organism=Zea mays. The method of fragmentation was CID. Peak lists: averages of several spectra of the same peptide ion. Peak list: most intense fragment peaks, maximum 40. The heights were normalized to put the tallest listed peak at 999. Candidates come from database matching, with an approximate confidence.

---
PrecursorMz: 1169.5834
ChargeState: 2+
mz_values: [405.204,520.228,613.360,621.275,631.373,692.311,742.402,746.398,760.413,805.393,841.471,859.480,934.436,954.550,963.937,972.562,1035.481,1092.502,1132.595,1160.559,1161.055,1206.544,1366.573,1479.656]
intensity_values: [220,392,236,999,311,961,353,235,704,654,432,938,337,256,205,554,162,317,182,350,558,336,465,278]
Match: IVSIFAEVLC[+57.0215]NGTELATDETR
Probability correct: 0.99
PTMs: carbamidomethylation on C10
Residues the ladder does not order: I1-A6, E19-R21
Matched peaks: y3 405.20, y4 520.23, y5 621.28, y6 692.31, y7 805.39, y8 934.44, y9 1035.48, y10 1092.50, y11 1206.54, y12 1366.57, y13 1479.66, b6 631.37, b7 760.41, b8 859.48, b9 972.56, b10 1132.60, b6-H2O 613.36, b7-H2O 742.40, b8-H2O 841.47, b9-H2O 954.55, prec-H2O(2+) 1160.56, prec-NH3(2+) 1161.06